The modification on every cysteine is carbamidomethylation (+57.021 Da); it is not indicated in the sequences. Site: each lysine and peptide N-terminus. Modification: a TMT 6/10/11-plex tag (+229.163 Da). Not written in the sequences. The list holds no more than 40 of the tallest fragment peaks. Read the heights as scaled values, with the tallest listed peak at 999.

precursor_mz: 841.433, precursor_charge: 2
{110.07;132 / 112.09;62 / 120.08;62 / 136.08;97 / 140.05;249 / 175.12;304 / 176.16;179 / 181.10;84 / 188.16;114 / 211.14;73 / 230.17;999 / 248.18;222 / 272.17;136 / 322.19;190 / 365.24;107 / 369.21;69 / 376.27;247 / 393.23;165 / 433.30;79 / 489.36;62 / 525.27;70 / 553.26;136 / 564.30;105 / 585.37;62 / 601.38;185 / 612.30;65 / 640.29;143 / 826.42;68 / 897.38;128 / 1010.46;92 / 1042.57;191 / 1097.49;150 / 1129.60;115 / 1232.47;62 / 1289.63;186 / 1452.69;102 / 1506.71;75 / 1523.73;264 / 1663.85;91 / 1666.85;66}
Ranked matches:
  YCSPCISPLLSR [0.99]
Mods: only the fixed ones | Chemical formula: C70[13C]4H121N18[15N]O21S2 | Monoisotopic mass: 1680.8530 Da | Share of listed intensity explained: 51% | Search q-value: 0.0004 | Protein's organism: Nematostella vectensis | Order taken from the database: P4-C5, P8-S11
Fragment matches: 230.17: tag ion | 175.12: y1 | 1042.57: y9 | 1289.63: y11 | 393.23: b1 | 1097.49: b7 | 640.29: b3 | 553.26: b2 | 897.38: b5 | 1129.60: y10 | 365.24: a1 | 136.08: imm(Y) | 1010.46: b6 | 525.27: a2 | 612.30: a3 | 112.09: imm(R-NH3) | 585.37: y5

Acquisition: Species: Nematostella vectensis. The sample: material: decellularized mesoglea (extracellular matrix). The peptides come from proteins digested with trypsin. What were the spectra measured on? Q Exactive.